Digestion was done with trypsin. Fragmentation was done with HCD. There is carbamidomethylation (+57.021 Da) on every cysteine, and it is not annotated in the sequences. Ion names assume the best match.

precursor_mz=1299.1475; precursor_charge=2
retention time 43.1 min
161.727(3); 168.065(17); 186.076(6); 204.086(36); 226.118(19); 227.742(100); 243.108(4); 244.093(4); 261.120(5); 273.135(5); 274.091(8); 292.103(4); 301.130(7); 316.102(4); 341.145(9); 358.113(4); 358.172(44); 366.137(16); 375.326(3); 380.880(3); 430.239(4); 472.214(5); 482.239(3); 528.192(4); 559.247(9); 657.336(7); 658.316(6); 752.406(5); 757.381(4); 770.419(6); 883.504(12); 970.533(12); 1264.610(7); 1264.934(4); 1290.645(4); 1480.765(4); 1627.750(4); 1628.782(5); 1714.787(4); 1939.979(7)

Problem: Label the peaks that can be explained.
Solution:
- 261.120: y2
- 358.172: y3
- 472.214: y4
- 559.247: y5
- 658.316: y6
- 757.381: y7
- 1627.750: y15
- 1714.787: y16
- 301.130: b2
- 657.336: b6
- 770.419: b7
- 883.504: b8
- 970.533: b9
- 1939.979: b18
- 243.108: y2-18
- 244.093: y2-17
- 341.145: y3-17
- 752.406: b7-18
- 273.135: a2
- 1290.645: prec-17^2

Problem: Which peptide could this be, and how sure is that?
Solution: HYTIAALLSPYSYSTTAVVSNPQN - 99%

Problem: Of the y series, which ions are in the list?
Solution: y2, y3, y4, y5, y6, y7, y15 and y16.

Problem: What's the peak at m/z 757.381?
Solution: Identity of m/z 757.381: y7 - the last 7 residues (VVSNPQN), charge 1+.

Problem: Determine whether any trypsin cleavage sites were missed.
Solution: It has none.